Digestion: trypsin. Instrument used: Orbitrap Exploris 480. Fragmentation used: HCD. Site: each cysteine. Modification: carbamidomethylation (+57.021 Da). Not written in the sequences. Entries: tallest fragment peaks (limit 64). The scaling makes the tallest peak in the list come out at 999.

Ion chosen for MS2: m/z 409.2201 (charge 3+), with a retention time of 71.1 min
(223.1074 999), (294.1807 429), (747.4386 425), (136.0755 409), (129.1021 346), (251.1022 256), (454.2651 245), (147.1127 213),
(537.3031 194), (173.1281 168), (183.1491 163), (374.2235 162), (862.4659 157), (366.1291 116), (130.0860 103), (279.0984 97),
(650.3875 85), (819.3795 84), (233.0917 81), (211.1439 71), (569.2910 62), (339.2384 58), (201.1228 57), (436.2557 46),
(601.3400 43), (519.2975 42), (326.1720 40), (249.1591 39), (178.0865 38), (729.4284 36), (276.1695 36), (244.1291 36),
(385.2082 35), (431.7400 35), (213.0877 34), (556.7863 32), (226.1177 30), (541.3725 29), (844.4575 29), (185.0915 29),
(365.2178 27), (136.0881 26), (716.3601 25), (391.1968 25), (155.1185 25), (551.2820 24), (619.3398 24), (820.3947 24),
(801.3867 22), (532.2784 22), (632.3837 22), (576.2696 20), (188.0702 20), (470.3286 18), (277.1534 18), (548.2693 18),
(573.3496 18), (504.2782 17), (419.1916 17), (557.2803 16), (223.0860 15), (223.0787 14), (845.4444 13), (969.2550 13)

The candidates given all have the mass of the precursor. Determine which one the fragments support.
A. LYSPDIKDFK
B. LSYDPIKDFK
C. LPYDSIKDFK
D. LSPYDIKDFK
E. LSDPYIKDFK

The answer is LSYDPIKDFK, option B. For the b and y ions, the match counts are 9 for A, 11 for B, 7 for C, 7 for D and 7 for E.

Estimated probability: 0.99
Interpreted peaks: y1-H2O = 129.10; y1-NH3 = 130.09; Y immonium = 136.08; y1 = 147.11; a2 = 173.13; PI-CO internal = 183.15; DP-CO internal = 185.09; b2 = 201.12; PI internal = 211.14; DP internal = 213.09; SY-CO internal = 223.11; SY-H2O internal = 233.09; KD internal = 244.13; SY internal = 251.10; y2-H2O = 276.17; y2-NH3 = 277.15; YD internal = 279.10; y2 = 294.18; DPI internal = 326.17; PIK internal = 339.24; y6-H2O++ = 365.22; SYD internal = 366.13; y6++ = 374.22; y3-H2O = 391.20; y7++ = 431.74; DPIK internal = 454.27; IKDF internal = 504.28; y4-H2O = 519.30; y4 = 537.30; y9-NH3++ = 548.27; y9++ = 556.79; b5 = 576.27; y5 = 650.39; y6-H2O = 729.43; y6 = 747.44; y7-H2O = 844.46; y7-NH3 = 845.44; y7 = 862.47